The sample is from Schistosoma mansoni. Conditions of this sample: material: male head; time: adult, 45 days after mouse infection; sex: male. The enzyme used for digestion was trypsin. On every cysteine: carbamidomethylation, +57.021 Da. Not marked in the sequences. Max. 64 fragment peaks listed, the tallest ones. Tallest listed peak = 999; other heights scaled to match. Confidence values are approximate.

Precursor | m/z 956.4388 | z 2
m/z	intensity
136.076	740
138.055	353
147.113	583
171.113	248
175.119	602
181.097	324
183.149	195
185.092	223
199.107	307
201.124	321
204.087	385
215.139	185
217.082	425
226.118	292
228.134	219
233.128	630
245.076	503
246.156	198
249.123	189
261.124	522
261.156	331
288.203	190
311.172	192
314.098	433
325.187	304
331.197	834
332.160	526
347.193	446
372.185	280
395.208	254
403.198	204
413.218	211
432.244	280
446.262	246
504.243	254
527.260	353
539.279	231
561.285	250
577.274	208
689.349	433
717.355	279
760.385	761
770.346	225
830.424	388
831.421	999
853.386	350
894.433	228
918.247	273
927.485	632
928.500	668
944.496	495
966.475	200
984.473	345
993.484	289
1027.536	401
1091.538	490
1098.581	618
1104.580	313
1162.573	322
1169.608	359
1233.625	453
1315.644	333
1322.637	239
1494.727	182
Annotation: 147.113 is y1; 347.193 is y3; 446.262 is y4; 561.285 is y5; 689.349 is y6; 760.385 is y7; 831.421 is y8; 944.496 is y9; 1091.538 is y10; 1162.573 is y11; 1233.625 is y12; 245.076 is b2; 927.485 is y9-NH3; 1027.536 is y10-CH4SO; 1098.581 is y11-CH4SO; 1169.608 is y12-CH4SO; 314.098 is b3-H2O; 217.082 is a2; 332.160 is int PYA; 403.198 is int PYAA; 136.076 is Y immonium
Possible sequences:
1. DESSPYAAM(+15.99)LAAQDVAEK (prob. 99%)
Theoretical neutral mass: 1910.8568 Da | Error: +3.3 ppm | Matched intensity: 43% | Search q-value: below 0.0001 | Source protein: Putative 40s ribosomal protein S14 (G4VHS0) | Organism: Schistosoma mansoni | Neutral mass: 1910.863 Da | Stretches of unproven order: D1-E2, S3-Y6, A16-E17
Looks chimeric with: EFLHENTIPINVDQNK, charge 2, m/z 955.98; its peaks: 261.156 is y2; 504.243 is y4; 527.260 is b4; 717.355 is y6; 770.346 is b6; 984.473 is b8